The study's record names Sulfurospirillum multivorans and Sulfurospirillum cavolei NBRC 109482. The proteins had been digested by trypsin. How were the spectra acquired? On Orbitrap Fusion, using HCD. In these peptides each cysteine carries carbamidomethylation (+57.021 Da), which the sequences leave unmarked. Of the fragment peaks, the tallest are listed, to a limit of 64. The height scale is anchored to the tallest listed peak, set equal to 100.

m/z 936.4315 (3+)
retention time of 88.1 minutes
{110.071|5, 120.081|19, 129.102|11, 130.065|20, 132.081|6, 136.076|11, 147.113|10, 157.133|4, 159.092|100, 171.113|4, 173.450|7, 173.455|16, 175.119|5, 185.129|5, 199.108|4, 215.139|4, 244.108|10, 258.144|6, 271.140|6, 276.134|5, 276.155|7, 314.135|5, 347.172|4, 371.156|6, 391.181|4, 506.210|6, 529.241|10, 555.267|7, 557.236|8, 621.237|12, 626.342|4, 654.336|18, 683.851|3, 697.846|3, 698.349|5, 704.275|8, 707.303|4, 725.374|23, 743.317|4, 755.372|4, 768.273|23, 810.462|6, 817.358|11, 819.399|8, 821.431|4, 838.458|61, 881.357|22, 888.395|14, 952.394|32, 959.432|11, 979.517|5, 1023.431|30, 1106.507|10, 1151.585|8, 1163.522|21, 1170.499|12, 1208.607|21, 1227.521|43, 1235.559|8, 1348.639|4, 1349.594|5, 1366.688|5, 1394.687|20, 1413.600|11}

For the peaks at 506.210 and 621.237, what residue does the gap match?
With a residue mass of 115.027, aspartate (D) matches the gap of 115.027.

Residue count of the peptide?
Peptide length = 25 residues.

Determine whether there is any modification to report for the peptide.
Yes. On the peptide: oxidation on M20.

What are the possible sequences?
NGVFHVALPTDGWWGFAALM[Oxidation]DDDEK
Confidence: 99%

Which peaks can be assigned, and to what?
110.071: H immonium, 120.081: F immonium, 129.102: y1-H2O, 147.113: y1, 157.133: internal AL-CO, 159.092: W immonium, 171.113: internal VA, 185.129: internal AL, 199.108: internal PT, 244.108: internal GW, 258.144: y2-H2O, 271.140: b3, 276.134: internal GFA, 276.155: y2, 314.135: internal PTD, 347.172: internal GFAA, 371.156: internal PTDG, 391.181: y3, 506.210: y4, 555.267: b5, 557.236: internal PTDGW, 621.237: y5, 626.342: a6, 654.336: b6, 697.846: b13²⁺, 698.349: b13²⁺+i, 704.275: y6-CH4SO, 707.303: y12²⁺, 725.374: b7, 743.317: internal PTDGWW, 768.273: y6, 810.462: a8, 817.358: y7-CH4SO, 819.399: b15²⁺, 821.431: b8-NH3, 838.458: b8, 881.357: y7, 888.395: y8-CH4SO, 952.394: y8, 959.432: y9-CH4SO, 1023.431: y9, 1106.507: y10-CH4SO, 1151.585: b11, 1163.522: y11-CH4SO, 1170.499: y10, 1208.607: b12, 1227.521: y11, 1349.594: y12-CH4SO, 1366.688: a13, 1394.687: b13, 1413.600: y12

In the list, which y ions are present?
y1, y2, y3, y4, y5, y6, y7, y8, y9, y10, y11 and y12.

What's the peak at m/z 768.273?
m/z 768.273 is identified as y6, representing the last 6 residues (MDDDEK), charge 1+.

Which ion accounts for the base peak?
The ion at m/z 159.092 is W immonium, corresponding to the immonium ion of tryptophan.